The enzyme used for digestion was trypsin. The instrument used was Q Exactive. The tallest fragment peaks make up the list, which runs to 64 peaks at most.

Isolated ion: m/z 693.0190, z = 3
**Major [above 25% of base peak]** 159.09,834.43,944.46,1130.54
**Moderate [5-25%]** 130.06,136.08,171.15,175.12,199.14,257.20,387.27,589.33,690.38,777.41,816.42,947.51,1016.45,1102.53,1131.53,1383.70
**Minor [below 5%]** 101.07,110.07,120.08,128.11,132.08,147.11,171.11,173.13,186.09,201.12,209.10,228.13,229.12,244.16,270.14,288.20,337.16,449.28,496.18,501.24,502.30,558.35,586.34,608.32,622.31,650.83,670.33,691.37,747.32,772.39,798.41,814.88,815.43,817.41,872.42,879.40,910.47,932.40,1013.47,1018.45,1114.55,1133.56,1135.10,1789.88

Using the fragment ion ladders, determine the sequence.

The precursor at m/z 693.0190, charge 3+, has a neutral mass of 2076.035 Da.

y ladder, starting at 19.018 for water plus a proton, read from the C-terminus:
y1 175.12: +156.10 = R
y2 288.20: +113.08 = L/I
y3 387.27: +99.07 = V
y4 502.30: +115.03 = D
y5 589.33: +87.03 = S
y6 690.38: +101.05 = T
y7 777.41: +87.03 = S
y8 834.43: +57.02 = G
y9 947.51: +113.08 = L/I
MH+ exceeds the last y ion by 1129.53, corresponding to a gap, left open

The b ions, taken from the N-terminus, build up from a proton (1.007):
b2 199.14: +198.13 = possibly V + V
b4 449.28: +250.14 = a gap, perhaps H + L/I
b5 586.34: +137.06 = H
b 944.46: +358.12 = a gap, left open
b 1130.54: +186.08 = W

That gives (198.13 Da)(250.14 Da)H(358.12 Da)WLGSTSDVLR; these steps do not settle the rest. Any L could be I.

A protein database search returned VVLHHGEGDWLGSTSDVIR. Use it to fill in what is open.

- VV: calculated 198.137, observed 198.13
- LH: calculated 250.143, observed 250.14
- GEGD: calculated 358.112, observed 358.12
Peptide mass: 2076.039 Da (calculated).

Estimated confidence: high
Peak identities: 834.43 -> y8, 944.46 -> b9, 1130.54 -> b10, 159.09 -> immonium W, 1102.53 -> a10, 777.41 -> y7, 947.51 -> y9, 171.15 -> a2, 589.33 -> y5, 690.38 -> y6, 816.42 -> y8-H2O, 387.27 -> y3, 199.14 -> b2, 175.12 -> y1, 110.07 -> immonium H, 814.88 -> y15++, 622.31 -> b11++, 502.30 -> y4, 288.20 -> y2, 650.83 -> b12++, 586.34 -> b5, 449.28 -> b4, 558.35 -> a5, 171.11 -> int. LG